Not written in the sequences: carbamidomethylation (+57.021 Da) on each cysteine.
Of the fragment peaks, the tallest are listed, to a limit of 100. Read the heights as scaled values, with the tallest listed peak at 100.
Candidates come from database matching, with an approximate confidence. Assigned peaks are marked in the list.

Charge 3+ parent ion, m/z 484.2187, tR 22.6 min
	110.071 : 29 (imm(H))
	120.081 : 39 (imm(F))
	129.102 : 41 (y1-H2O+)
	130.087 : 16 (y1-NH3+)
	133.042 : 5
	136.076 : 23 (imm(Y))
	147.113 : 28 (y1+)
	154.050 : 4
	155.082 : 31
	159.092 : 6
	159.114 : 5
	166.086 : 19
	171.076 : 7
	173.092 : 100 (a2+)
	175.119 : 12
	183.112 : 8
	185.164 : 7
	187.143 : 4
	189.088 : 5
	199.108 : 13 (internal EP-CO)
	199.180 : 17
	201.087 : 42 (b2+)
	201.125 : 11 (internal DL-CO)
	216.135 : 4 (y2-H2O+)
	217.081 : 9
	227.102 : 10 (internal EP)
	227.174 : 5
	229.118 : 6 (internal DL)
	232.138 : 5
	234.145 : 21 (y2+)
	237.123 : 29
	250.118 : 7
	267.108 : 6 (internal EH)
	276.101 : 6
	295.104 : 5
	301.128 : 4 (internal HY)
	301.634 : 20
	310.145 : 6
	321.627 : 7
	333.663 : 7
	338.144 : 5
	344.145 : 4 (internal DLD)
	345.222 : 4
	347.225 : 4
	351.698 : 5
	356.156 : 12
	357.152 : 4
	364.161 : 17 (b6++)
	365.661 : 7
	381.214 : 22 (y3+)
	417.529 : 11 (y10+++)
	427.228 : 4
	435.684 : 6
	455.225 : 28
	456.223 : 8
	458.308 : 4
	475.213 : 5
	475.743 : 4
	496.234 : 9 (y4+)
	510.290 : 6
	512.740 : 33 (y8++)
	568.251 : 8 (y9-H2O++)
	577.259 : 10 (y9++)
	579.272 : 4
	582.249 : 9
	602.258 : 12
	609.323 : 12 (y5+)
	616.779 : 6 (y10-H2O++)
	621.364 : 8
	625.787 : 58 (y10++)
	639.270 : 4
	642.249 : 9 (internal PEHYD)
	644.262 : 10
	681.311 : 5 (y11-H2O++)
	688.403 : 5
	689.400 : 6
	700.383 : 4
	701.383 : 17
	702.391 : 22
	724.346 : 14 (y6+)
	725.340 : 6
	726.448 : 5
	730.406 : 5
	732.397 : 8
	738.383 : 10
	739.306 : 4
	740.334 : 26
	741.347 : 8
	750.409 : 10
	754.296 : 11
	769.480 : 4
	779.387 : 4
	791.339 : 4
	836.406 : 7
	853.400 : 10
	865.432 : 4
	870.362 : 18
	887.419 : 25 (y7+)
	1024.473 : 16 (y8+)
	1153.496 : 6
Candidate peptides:
  AEPEHYDLDFSK (probable)
PTMs: none
Formula: C65H91N15O23
Mass error: -4.8 ppm
Share of listed intensity explained: 53%
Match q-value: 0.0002
Observed mass: 1449.634 Da
Residues whose order the peaks leave open: A1-E2

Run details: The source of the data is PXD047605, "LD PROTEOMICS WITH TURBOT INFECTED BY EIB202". The material is from Scophthalmus maximus. Sample conditions: material: liver lipid droplets; time: 48 hours post-injection; treatment: PBS injection (control). Cleavage enzyme: trypsin. MS2 spectra: HCD, acquired on Q Exactive HF.